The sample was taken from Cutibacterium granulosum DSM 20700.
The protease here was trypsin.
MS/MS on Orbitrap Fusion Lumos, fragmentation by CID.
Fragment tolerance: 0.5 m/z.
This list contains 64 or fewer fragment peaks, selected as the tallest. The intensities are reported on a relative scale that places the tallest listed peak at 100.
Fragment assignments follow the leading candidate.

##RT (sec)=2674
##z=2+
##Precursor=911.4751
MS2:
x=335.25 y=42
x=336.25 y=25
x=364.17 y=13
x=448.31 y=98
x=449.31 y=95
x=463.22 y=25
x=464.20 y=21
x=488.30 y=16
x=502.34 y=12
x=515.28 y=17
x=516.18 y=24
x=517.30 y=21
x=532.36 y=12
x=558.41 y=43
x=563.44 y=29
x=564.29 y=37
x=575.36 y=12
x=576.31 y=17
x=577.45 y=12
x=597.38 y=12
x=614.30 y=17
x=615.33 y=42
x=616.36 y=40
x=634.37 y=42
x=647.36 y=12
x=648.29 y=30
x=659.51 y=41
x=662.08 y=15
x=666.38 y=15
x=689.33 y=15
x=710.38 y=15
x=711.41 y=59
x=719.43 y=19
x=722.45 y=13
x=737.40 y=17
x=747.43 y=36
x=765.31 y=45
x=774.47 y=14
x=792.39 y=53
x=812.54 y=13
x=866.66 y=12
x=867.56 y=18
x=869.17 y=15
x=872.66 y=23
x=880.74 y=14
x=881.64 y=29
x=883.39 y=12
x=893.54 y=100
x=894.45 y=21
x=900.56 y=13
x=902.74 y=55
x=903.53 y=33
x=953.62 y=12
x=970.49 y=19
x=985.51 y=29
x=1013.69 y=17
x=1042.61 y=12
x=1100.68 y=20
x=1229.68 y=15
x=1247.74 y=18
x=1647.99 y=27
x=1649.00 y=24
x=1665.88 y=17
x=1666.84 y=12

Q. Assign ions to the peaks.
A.
m/z 902.74: precursor-18(2+)
m/z 792.39: y6-17
m/z 659.51: y11(2+)
m/z 985.51: a9
m/z 1647.99: b14
m/z 1649.00: b14+i
m/z 1100.68: b10
m/z 1247.74: b11
m/z 1013.69: b9
m/z 1229.68: b11-18
m/z 689.33: b6-17
m/z 900.56: b8
m/z 722.45: y5
m/z 1042.61: y8-17
m/z 883.39: b8-17
m/z 575.36: y4

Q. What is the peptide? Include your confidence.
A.
* YVLENSGHLSFPFRR (prob. 0.99)

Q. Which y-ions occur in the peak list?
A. y4, y5 and y11.